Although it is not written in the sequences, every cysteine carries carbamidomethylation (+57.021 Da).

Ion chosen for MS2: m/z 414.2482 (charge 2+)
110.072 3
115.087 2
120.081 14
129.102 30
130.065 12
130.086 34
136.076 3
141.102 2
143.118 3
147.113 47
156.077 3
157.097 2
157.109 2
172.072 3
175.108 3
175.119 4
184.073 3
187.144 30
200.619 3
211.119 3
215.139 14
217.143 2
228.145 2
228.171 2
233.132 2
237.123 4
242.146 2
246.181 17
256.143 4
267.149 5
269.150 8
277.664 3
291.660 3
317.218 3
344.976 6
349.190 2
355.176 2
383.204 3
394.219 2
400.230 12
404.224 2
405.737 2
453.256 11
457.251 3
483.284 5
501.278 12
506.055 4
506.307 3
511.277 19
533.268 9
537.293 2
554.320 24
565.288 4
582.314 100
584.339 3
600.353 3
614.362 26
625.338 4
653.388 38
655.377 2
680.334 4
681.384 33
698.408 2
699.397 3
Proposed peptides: {"RAPWAVK": 0.95}
PTMs: none; Elemental formula: C39H62N12O8; Monoisotopic mass: 826.4814 Da; Precursor mass error: +0.6 ppm; Share of listed intensity explained: 61%; Species: Phaffia rhodozyma
Matched peaks:
110.072 3 ?
115.087 2 ?
120.081 14 ?
129.102 30 y1-H2O
130.065 12 ?
130.086 34 y1-NH3
136.076 3 ?
141.102 2 ?
143.118 3 ?
147.113 47 y1
156.077 3 ?
157.097 2 ?
157.109 2 ?
172.072 3 ?
175.108 3 ?
175.119 4 ?
184.073 3 ?
187.144 30 ?
200.619 3 ?
211.119 3 b2-NH3
215.139 14 ?
217.143 2 ?
228.145 2 b2
228.171 2 y2-H2O
233.132 2 ?
237.123 4 ?
242.146 2 ?
246.181 17 y2
256.143 4 b4++
267.149 5 ?
269.150 8 ?
277.664 3 ?
291.660 3 b5++
317.218 3 y3
344.976 6 ?
349.190 2 ?
355.176 2 APW internal
383.204 3 ?
394.219 2 ?
400.230 12 ?
404.224 2 ?
405.737 2 precursor-NH3++
453.256 11 ?
457.251 3 ?
483.284 5 a4
501.278 12 ?
506.055 4 ?
506.307 3 ?
511.277 19 b4
533.268 9 ?
537.293 2 ?
554.320 24 a5
565.288 4 b5-NH3
582.314 100 b5
584.339 3 ?
600.353 3 y5
614.362 26 ?
625.338 4 ?
653.388 38 a6
655.377 2 ?
680.334 4 ?
681.384 33 b6
698.408 2 ?
699.397 3 ?

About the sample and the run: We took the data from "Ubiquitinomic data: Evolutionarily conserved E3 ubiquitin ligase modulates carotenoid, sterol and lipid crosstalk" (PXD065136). This one is from Phaffia rhodozyma. Conditions of this sample: strain: CBS 6938; material: cells; time: 12 h culture; extract: K-ε-GG ubiquitin remnant peptide enrichment. The digesting enzyme was trypsin. Instrument: Q Exactive HF-X (fragmentation by HCD).